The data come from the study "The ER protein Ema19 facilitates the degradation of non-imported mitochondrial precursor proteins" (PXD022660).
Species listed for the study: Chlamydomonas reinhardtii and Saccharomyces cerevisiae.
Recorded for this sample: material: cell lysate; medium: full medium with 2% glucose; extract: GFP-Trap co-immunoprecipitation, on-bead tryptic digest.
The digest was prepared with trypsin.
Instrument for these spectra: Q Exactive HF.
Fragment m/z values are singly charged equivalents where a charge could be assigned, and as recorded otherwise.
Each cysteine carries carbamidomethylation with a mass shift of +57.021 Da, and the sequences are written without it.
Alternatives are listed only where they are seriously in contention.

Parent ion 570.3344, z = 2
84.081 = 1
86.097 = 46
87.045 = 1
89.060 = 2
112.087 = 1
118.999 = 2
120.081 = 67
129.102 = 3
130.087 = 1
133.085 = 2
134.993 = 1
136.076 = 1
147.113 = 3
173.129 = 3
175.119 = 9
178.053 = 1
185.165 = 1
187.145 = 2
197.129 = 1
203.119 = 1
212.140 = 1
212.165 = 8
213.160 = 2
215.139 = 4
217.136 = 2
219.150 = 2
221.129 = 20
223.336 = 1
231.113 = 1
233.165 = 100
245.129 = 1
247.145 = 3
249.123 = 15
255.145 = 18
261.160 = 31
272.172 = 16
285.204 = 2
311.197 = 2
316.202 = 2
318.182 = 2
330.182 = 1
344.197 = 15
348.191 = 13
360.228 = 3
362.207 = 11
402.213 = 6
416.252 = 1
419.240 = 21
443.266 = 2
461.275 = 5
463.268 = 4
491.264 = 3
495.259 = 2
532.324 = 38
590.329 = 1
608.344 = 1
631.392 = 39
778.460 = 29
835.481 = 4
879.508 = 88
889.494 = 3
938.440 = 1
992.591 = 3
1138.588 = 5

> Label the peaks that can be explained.
86.097 = imm. L/I, 112.087 = imm. R-NH3, 120.081 = imm. F, 175.119 = y1, 185.165 = int. VL-CO, 187.145 = int. IT-CO, 197.129 = int. IT-H2O, 213.160 = int. VL, 215.139 = int. IT, 219.150 = int. FV-CO, 221.129 = int. TF-CO, 231.113 = int. TF-H2O, 233.165 = a2, 245.129 = int. FP, 247.145 = int. FV, 249.123 = int. TF, 255.145 = y2-NH3, 261.160 = b2, 272.172 = y2, 316.202 = y5 2+, 330.182 = int. TFV-H2O, 344.197 = b3-H2O, 348.191 = int. TFV, 360.228 = int. FVL, 362.207 = b3, 402.213 = y3-NH3, 419.240 = y3, 461.275 = int. ITFV, 491.264 = b4-H2O, 532.324 = y4, 590.329 = b5-H2O, 608.344 = b5, 631.392 = y5, 778.460 = y6, 879.508 = y7, 992.591 = y8

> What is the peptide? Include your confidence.
FITFVLFPR (confidence 99%)